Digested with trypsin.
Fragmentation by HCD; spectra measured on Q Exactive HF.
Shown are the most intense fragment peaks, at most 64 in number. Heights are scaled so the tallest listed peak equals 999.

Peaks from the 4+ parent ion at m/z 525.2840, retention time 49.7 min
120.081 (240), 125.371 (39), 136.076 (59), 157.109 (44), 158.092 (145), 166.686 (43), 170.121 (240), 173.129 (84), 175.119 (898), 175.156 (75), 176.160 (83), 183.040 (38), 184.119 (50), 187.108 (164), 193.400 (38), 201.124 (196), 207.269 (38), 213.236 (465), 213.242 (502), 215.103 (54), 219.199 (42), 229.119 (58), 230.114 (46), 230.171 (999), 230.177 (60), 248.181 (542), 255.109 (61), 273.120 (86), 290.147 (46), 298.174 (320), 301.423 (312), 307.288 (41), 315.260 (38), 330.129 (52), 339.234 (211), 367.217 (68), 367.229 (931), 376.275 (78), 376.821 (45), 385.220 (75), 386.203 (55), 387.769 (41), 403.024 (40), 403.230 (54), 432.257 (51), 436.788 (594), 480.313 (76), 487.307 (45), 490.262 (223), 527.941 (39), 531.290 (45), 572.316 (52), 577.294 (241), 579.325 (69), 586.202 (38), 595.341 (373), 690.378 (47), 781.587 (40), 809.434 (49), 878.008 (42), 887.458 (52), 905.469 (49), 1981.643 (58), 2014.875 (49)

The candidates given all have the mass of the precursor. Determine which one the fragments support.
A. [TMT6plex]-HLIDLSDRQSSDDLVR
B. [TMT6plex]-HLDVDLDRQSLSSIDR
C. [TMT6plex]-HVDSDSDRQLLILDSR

Result: B, [TMT6plex]-HLDVDLDRQSLSSIDR. The b and y ions that match come to 4 for A, 14 for B and 4 for C.

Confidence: 99%
Ions assigned: y(1) = 175.119, y(2) = 290.147, y(3) = 403.230, y(4) = 490.262, y(5) = 577.294, y(6) = 690.378, y(8) = 905.469, y(9)++ = 531.290, b(1) = 367.229, b(1)++ = 184.119, b(2) = 480.313, b(3) = 595.341, b(3)++ = 298.174, b(5) = 809.434, y(1)-H2O = 157.109, y(1)-NH3 = 158.092, y(2)-NH3 = 273.120, y(3)-H2O = 385.220, y(3)-NH3 = 386.203, y(8)-H2O = 887.458, a(1) = 339.234, int SL-CO = 173.129, int DV-CO = 187.108, int SL = 201.124, int DV = 215.103, int LD = 229.119, int DVD = 330.129, intact tag = 230.171